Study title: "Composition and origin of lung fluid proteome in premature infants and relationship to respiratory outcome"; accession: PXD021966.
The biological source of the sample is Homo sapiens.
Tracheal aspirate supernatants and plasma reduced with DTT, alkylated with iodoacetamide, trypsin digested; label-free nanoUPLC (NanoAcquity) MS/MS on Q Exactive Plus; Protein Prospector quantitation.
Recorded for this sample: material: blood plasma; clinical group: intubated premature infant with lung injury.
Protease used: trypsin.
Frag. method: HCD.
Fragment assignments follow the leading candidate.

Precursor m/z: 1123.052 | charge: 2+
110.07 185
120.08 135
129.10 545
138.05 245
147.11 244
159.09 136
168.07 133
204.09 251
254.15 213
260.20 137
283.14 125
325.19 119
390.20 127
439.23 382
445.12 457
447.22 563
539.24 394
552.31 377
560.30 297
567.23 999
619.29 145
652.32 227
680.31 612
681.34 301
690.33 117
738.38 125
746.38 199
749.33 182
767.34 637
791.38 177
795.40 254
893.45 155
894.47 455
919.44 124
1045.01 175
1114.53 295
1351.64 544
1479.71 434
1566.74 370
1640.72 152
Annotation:
y1: 147.11
y2: 260.20
y5: 619.29
y6: 690.33
y7: 791.38
y8: 919.44
y12: 1351.64
y19 2+: 1045.01
b2: 254.15
b3: 325.19
b4: 439.23
b5: 552.31
b7: 795.40
b8: 894.47
a1: 129.10
p-NH3 2+: 1114.53
int PAN: 283.14
immonium F: 120.08
Proposed sequence: [Carbamidomethyl]-VPANLENVGFEVQTAEDDLK
Probability correct: 90%
PTMs: carbamidomethylation on the N-terminus
Chemical formula: C97H153N25O36
Monoisotopic mass: 2244.0910 Da
Bonds covered: 13 of 19
Organism: Homo sapiens
Measured neutral mass: 2244.089 Da